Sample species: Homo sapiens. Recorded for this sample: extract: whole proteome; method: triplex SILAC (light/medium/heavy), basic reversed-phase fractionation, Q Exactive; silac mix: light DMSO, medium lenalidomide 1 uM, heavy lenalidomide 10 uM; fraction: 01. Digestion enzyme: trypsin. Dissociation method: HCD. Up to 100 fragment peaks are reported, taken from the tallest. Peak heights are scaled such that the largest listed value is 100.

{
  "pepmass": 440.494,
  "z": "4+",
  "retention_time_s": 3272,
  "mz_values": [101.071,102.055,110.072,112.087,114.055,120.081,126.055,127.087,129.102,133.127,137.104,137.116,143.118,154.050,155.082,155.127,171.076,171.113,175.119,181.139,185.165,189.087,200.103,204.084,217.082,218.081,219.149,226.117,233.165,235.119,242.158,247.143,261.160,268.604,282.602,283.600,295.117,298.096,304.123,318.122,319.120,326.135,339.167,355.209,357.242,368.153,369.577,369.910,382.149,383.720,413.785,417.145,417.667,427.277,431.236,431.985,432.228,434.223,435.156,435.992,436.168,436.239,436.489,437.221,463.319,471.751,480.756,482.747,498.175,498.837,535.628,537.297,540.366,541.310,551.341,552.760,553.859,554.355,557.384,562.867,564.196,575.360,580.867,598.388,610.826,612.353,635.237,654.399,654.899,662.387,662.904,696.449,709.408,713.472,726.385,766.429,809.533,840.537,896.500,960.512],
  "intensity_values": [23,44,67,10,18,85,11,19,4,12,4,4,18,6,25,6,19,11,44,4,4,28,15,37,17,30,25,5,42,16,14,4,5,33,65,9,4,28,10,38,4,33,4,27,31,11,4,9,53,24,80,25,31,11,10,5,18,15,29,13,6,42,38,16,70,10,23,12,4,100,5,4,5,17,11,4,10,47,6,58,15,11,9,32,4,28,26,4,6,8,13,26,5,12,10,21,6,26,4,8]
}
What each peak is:
175.119,y1
557.384,y4
713.472,y6
357.242,y6++
413.785,y7++
463.319,y8++
498.837,y9++
562.867,y10++
598.388,y11++
662.904,y12++
541.310,y14+++
298.096,b2
435.156,b3
218.081,b3++
564.196,b4
282.602,b4++
635.237,b5
318.122,b5++
382.149,b6++
417.667,b7++
427.277,y3-NH3
540.366,y4-NH3
696.449,y6-NH3
809.533,y7-NH3
554.355,y10-NH3++
654.399,y12-NH3++
417.145,b3-H2O
435.992,prec-H2O++++
436.239,prec-NH3++++
143.118,int. AV-CO
171.113,int. AV
200.103,int. AQ
498.175,int. C(cam)HEA
101.071,imm Q
102.055,imm E
110.072,imm H
112.087,imm R-NH3
436.489,prec-NH3++++ M+1
654.899,y12-NH3++ M+1
Proposed peptide: HC(cam)HEAQAVLGVLLRR
Estimated confidence: 99%
Monoisotopic mass: 1757.9471 Da; Explained intensity: 58%; Protein: Transducin beta-like protein 3 (TBL3, Q12788); Location: 727-741; Taxon: Homo sapiens; Precursor neutral mass: 1757.947 Da